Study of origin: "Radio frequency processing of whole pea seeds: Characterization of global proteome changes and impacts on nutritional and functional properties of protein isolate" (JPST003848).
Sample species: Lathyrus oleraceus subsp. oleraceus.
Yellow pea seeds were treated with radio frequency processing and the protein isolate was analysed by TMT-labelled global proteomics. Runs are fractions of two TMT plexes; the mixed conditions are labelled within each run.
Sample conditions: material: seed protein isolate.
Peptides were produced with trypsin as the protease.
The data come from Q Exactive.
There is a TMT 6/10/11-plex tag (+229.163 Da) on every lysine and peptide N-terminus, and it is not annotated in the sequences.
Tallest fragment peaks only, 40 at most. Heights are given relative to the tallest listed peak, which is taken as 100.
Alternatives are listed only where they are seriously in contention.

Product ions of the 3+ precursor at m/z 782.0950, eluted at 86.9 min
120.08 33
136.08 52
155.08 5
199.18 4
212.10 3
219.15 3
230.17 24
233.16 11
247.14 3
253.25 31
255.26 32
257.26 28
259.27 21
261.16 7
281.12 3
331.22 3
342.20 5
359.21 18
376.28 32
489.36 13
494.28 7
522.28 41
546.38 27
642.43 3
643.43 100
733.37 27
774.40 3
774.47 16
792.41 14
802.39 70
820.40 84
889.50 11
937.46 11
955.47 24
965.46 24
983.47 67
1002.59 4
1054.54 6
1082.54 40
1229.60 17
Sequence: EYPNSYVFLIDMPGLK
Conf.: confident, 99%
Modifications: only the fixed ones
Elemental formula: C105[13C]8H172N20[15N]2O29S
Calculated monoisotopic mass: 2343.2590 Da
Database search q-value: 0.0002
Source protein: SHSP domain-containing protein (KIW84_060603, A0A9D4W3E6)
Location: 57-72
Measured neutral mass: 2343.263 Da
Residues whose order the peaks leave open: P3-N4
Explained peaks: 120.08 [immonium F], 136.08 [immonium Y], 155.08 [PG internal], 212.10 [PN internal], 219.15 [VF-CO internal], 230.17 [cleaved tag], 233.16 [FL-CO internal], 247.14 [VF internal], 261.16 [FL internal], 331.22 [a1+], 342.20 [LID internal], 359.21 [b1+], 376.28 [y1+], 489.36 [y2+], 494.28 [a2+], 522.28 [b2+], 546.38 [y3+], 643.43 [y4+], 733.37 [b4+], 774.47 [y5+], 792.41 [a5+], 802.39 [b5-H2O+], 820.40 [b5+], 889.50 [y6+], 955.47 [a6+], 965.46 [b6-H2O+], 983.47 [b6+], 1002.59 [y7+], 1054.54 [a7+], 1082.54 [b7+], 1229.60 [b8+]